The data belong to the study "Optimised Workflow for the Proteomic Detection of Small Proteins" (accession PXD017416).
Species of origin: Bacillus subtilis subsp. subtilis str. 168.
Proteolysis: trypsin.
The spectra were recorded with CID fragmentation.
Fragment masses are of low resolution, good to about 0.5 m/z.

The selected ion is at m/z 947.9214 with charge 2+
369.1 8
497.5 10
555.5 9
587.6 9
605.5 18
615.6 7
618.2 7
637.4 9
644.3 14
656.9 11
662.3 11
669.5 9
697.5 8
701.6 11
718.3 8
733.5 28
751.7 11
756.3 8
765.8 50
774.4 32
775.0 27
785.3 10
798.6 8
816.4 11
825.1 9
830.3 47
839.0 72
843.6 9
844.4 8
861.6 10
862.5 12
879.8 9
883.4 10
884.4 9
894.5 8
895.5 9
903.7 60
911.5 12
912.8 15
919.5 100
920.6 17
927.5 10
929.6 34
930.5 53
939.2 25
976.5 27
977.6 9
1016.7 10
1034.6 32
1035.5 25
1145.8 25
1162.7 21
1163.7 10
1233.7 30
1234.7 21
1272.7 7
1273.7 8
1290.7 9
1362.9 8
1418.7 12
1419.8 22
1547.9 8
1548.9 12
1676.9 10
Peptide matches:
- FAEQGEAQN[Deamidated]GEKKEEEA: 98%
PTMs: deamidation on N9; Elemental formula: C78H119N21O34; Error: +2.9 ppm; Cleavages seen: 10 of 16; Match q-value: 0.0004; Protein match: Motility protein A (motA, P28611); Protein's organism: Bacillus subtilis; Neutral mass: 1893.828 Da
Explained peaks:
ion	m/z
y5	605.5
y7	862.5
y8	919.5
y9	1034.6
y10	1162.7
y11	1233.7
y12	1362.9
y13	1419.8
b6	662.3
b8	861.6
b9	976.5
b12	1290.7
b13	1418.7
b16^2	903.7
b8-H2O	843.6
b12-H2O	1272.7
b12-NH3	1273.7
y6 or b7	733.5
y14^2 or b14^2	774.4
y15^2 or b15^2	839.0
y15 or b15	1676.9
p-H2O^2	939.2
y8 M+1	920.6
b9 M+1	977.6
y9 M+1	1035.5
y10 M+1	1163.7
y11 M+1	1234.7